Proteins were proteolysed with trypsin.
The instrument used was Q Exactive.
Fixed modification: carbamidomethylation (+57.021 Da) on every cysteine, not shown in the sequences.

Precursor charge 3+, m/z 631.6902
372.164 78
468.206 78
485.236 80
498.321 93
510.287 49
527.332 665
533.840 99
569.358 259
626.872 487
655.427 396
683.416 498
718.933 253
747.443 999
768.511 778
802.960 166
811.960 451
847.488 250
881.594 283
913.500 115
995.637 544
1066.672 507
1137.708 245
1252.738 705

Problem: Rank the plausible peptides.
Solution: AGAAEGAIDAANILKPALAR
Estimated confidence: 99%
Other contenders: none found

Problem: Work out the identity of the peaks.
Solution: 498.32 [y9++] | 527.33 [y5+] | 533.84 [y10++] | 569.36 [y11++] | 626.87 [y12++] | 655.43 [y6+] | 683.42 [y13++] | 718.93 [y14++] | 747.44 [y15++] | 768.51 [y7+] | 802.96 [y16-H2O++] | 811.96 [y16++] | 847.49 [y17++] | 881.59 [y8+] | 995.64 [y9+] | 1066.67 [y10+] | 1137.71 [y11+] | 1252.74 [y12+]

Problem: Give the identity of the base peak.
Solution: It is y15++ at m/z 747.443: the last 15 residues (GAIDAANILKPALAR), charge 2+.

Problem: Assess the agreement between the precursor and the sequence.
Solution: Referenced to the computed m/z of 631.6899, the error is +0.4 ppm.

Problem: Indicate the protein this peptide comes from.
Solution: Chaperone protein ClpC1, chloroplastic (CLPC1, Q9FI56), residues 381 to 400; number of other genes with the same peptide: 4.